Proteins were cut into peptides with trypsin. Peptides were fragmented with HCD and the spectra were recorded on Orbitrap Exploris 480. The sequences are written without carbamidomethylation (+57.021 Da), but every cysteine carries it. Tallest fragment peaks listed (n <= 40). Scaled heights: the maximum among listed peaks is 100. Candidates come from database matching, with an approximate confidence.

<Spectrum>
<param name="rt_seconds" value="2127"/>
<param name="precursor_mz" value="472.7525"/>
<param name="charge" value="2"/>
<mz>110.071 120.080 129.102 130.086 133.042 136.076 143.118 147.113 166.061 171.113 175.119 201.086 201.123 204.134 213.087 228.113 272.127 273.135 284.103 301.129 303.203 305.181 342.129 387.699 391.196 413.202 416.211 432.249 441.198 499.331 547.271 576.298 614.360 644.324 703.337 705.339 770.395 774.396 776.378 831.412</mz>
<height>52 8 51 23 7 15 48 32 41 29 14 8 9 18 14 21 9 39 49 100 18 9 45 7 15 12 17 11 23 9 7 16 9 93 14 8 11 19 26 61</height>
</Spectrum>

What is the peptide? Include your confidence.
LGCDRPVK, almost certain

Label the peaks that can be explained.
129.10 = y(1)-H2O; 130.09 = y(1)-NH3; 133.04 = Imm-C(cam); 143.12 = a(2); 147.11 = y(1); 171.11 = b(2); 387.70 = y(6)^2+; 416.21 = y(7)^2+; 499.33 = y(4); 614.36 = y(5); 774.40 = y(6); 831.41 = y(7)
Further peaks fit a co-eluting peptide: AVAEAAEASK (2+, m/z 473.75): 305.18 = y(3); 576.30 = y(6); 705.34 = y(7); 776.38 = y(8)